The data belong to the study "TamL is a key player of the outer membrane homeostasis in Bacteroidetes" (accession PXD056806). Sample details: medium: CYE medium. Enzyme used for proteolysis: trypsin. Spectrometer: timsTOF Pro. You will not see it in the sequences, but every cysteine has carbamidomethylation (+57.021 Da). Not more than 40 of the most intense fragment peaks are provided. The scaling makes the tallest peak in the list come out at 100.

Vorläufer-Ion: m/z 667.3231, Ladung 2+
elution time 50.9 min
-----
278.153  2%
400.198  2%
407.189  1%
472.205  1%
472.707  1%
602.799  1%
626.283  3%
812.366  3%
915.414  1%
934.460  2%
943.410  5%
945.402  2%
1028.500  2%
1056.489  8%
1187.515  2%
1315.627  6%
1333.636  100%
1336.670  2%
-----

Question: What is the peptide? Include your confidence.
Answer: ENRPEWMIMK (prob. 99%)

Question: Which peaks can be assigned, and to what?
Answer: {"y2+": 278.153, "y7+": 934.460, "y9++": 602.799, "b3+": 400.198, "b5+": 626.283, "b6+": 812.366, "b7+": 943.410, "b7++": 472.205, "b8+": 1056.489, "b9+": 1187.515, "a7+": 915.414, "a8+": 1028.500, "prec+": 1333.636, "b7++ isotope": 472.707}